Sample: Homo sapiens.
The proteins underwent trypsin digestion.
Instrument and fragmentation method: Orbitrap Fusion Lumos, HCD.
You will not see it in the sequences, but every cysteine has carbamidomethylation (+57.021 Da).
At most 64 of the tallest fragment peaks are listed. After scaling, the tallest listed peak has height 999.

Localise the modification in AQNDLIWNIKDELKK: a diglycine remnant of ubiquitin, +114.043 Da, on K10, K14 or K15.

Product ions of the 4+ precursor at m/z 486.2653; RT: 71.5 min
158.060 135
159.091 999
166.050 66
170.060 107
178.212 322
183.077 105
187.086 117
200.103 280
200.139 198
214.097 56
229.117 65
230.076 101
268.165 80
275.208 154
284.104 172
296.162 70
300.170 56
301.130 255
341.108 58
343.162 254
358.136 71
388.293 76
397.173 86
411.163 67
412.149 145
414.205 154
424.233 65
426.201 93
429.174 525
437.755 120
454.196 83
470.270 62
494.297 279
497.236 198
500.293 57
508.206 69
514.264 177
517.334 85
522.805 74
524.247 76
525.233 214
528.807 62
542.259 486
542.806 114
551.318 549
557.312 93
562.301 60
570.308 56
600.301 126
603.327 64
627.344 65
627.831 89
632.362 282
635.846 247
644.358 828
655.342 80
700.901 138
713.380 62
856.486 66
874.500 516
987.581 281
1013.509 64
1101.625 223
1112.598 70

The site is K10, and the peptide is written AQNDLIWNIK[+114.0429]DELKK. Localization to K10 is in line with y2 at 275.208, y4 at 517.334 and y5 at 632.362; localization to K14 is not. The assignment to K10 agrees with y2 at 275.208, y4 at 517.334 and y5 at 632.362, while the assignment to K15 does not.

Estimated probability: 99%
What each peak is:
  159.091 imm(W)
  183.077 b2-NH3
  200.103 b2
  229.117 internal DL
  230.076 internal ND
  275.208 y2
  300.170 internal IW
  301.130 internal WN
  343.162 internal NDL
  358.136 internal QND
  388.293 y3
  411.163 b4-H2O
  412.149 b4-NH3
  429.174 b4
  437.755 y6++
  470.270 internal NIK[+114.0429]
  494.297 y7++
  514.264 a5
  517.334 y4
  524.247 b5-H2O
  525.233 b5-NH3
  542.259 b5
  542.806 y8-NH3++
  551.318 y8++
  600.301 internal IK[+114.0429]DE
  627.344 a6
  632.362 y5
  635.846 y9-NH3++
  644.358 y9++
  655.342 b6
  700.901 y10++
  856.486 y6-H2O
  874.500 y6
  987.581 y7
  1101.625 y8